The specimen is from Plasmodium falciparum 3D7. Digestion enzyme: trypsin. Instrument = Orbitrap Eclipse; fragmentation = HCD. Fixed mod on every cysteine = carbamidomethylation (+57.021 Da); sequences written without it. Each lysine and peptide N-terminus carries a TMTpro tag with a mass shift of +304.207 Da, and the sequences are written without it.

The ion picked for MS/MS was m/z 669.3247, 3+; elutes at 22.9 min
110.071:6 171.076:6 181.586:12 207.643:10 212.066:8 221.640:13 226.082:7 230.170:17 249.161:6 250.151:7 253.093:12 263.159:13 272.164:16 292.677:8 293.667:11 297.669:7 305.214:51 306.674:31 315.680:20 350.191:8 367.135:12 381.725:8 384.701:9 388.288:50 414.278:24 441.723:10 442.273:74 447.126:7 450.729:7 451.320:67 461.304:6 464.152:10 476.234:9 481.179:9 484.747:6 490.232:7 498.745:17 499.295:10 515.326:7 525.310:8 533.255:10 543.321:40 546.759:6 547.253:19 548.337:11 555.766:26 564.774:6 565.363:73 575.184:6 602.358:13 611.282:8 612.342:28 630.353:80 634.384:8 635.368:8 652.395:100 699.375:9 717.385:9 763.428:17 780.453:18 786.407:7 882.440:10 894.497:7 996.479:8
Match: HTSSS[Phospho]NNNQSNK - likely, 75%; alternatively HTSS[Phospho]SNNNQSNK - long shot, 20%
Localization is not certain.
Taxon: Plasmodium falciparum; Observed mass: 2004.952 Da
Explained peaks under the best match:
652.40: y3
630.35: b3
442.27: b1
565.36: y2
451.32: y1
305.21: cleaved tag
543.32: b2
306.67: b3-H2O^2
612.34: b3-H2O
414.28: a1
315.68: b3^2
780.45: y4
763.43: y4-NH3
272.16: b2^2
602.36: a3
221.64: b1^2
263.16: b2-H2O^2
548.34: y2-NH3
717.39: b4
699.38: b4-H2O
525.31: b2-H2O
350.19: b4-H2O^2
634.38: y3-H2O
635.37: y3-NH3
381.73: y4-H2O^2
894.50: y5
786.41: b5-H3PO4
515.33: a2
450.73: b6-H3PO4^2
564.77: b8-H3PO4^2
110.07: immonium H